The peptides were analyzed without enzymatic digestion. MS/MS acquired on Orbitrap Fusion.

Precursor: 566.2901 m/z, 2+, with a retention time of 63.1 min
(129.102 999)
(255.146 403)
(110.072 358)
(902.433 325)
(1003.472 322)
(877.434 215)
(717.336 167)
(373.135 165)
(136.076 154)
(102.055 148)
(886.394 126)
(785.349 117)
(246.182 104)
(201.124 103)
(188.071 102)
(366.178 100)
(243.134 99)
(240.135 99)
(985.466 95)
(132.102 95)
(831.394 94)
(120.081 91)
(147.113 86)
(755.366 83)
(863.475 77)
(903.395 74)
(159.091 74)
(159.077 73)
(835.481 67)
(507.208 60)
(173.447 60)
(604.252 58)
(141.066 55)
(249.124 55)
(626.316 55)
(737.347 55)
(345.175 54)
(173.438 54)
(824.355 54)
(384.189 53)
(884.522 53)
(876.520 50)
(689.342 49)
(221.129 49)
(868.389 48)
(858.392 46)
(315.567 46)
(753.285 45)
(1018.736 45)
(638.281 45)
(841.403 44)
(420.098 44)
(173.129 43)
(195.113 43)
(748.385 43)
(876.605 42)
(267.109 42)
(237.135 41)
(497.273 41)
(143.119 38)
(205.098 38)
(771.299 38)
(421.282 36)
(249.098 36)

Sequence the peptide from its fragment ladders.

Precursor neutral mass is 1130.566 Da (m/z 566.2901, charge state 2+).

y series, C-terminal end first, starting from the mass of water plus a proton (19.018):
y2 255.146: +236.128 = a gap that may be H + V (this step gives no order)
y3 384.189: +129.043 = E
y4 497.273: +113.084 = L/I
y5 626.316: +129.043 = E
y6 755.366: +129.050 = E
y7 902.433: +147.067 = F
y8 1003.472: +101.039 = T
Remainder from the last y ion to MH+: 128.10 = K

The b ladder begins at 1.007 (a proton) and is read from the N-terminus:
b? 748.385: +747.378 = an unassigned stretch
b? 877.434: +129.049 = E
Spacing between the final b ion and MH+ minus water: 236.13 = a gap that may be H + V (this step gives no order)

Together the steps give KTFEELE<gap 236.128>, with each open stretch written as its mass. Each L may be isoleucine.

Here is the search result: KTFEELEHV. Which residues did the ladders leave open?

236.128 = HV (calculated 236.127)
The whole peptide comes to 1130.561 Da, against 1130.566 measured.

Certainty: 0.99
Marked peaks: {"255.146": "y2", "384.189": "y3", "497.273": "y4", "626.316": "y5", "755.366": "y6", "902.433": "y7", "1003.472": "y8", "748.385": "b6", "877.434": "b7", "237.135": "y2-H2O", "366.178": "y3-H2O", "240.135": "y4-H2O^2", "737.347": "y6-H2O", "985.466": "y8-H2O", "507.208": "int. TFEE", "102.055": "immonium E", "110.072": "immonium H", "120.081": "immonium F"}